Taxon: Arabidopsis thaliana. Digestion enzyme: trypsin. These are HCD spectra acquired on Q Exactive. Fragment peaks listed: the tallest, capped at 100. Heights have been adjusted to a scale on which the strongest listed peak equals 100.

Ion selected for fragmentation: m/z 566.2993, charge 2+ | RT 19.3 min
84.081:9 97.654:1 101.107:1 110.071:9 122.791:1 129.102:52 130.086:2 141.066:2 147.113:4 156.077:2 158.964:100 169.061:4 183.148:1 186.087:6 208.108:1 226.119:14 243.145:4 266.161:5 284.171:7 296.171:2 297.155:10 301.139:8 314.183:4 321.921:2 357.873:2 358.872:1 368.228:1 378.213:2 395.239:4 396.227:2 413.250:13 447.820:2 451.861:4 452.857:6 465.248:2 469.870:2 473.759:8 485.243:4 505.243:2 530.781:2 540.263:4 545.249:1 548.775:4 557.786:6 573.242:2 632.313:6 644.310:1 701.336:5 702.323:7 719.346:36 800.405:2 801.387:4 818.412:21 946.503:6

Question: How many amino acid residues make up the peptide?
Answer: Its length is 10 residues.

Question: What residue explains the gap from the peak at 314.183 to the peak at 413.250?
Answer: They sit 99.067 apart, and that matches valine (V) (residue mass 99.068).

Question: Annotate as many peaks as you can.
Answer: 129.102 y1-H2O, 719.346 y6, 818.412 y7, 413.250 b4, 297.155 b3-NH3, 84.081 immonium K-NH3, 110.071 immonium H, 473.759 y8 2+, 702.323 y6-NH3, 284.171 y2, 632.313 y5, 557.786 p-NH3 2+, 186.087 b2, 946.503 y8, 701.336 y6-H2O, 266.161 y2-H2O, 485.243 y4, 801.387 y7-NH3, 314.183 b3, 169.061 b2-NH3, 147.113 y1, 243.145 internal NK, 395.239 b4-H2O, 530.781 y9 2+, 130.086 y1-NH3, 396.227 b4-NH3, 800.405 y7-H2O, 296.171 b3-H2O, 465.248 y8-NH3 2+, 101.107 immonium K

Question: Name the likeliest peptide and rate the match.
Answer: ANKVSFSNHK (confident)

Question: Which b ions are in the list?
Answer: b2, b3 and b4.

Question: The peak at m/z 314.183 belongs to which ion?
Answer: The peak at m/z 314.183 comes from b3, that is, the first 3 residues (ANK), charge 1+.

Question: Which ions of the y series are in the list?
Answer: y1, y2, y4, y5, y6, y7, y8 and y9.

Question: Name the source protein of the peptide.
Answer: Large ribosomal subunit protein bL28c (RPL28, O22795), residues 80 to 89; number of other genes with the same peptide: 2.